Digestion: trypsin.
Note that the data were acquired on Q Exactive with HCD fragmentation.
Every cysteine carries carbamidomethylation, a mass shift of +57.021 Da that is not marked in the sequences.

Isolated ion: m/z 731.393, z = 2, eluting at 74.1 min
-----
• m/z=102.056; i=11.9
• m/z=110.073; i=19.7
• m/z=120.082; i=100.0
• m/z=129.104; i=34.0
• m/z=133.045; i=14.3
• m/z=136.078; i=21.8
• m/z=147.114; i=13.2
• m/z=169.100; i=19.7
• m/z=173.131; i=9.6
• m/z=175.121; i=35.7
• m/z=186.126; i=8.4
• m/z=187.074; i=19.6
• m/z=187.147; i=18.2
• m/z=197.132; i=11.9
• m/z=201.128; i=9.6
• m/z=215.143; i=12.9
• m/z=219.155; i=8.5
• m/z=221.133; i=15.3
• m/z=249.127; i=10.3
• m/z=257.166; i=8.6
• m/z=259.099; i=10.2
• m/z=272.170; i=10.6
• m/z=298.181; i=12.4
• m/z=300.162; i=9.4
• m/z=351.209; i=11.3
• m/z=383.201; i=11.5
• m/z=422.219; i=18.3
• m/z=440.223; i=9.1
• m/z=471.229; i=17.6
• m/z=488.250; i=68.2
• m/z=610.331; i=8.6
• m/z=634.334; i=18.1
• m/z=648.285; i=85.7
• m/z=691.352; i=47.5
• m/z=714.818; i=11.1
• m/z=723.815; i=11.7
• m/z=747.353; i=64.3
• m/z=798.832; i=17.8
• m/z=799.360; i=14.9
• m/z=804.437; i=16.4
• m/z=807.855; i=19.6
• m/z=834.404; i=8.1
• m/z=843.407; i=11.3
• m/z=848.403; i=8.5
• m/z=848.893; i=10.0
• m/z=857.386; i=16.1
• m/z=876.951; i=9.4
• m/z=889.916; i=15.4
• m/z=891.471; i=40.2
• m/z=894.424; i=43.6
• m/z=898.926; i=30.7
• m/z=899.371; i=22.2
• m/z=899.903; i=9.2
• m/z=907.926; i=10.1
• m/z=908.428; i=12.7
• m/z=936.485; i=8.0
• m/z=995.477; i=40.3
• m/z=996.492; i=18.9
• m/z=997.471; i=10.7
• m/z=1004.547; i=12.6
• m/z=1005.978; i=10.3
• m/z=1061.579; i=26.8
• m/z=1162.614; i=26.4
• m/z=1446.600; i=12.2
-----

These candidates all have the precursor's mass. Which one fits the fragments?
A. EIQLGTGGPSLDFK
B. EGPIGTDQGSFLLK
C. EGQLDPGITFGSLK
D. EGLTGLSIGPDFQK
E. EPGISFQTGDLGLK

Chosen: D (EGLTGLSIGPDFQK).

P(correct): 99%
Fragment annotation:
ion	m/z
a1	102.056
immonium F	120.082
y1-18	129.104
y1	147.114
b2	187.074
y2-18	257.166
b3	300.162
b4-18	383.201
b5-18	440.223
y5	634.334
y6	691.352
y7	804.437
y8	891.471
y9	1004.547
y10	1061.579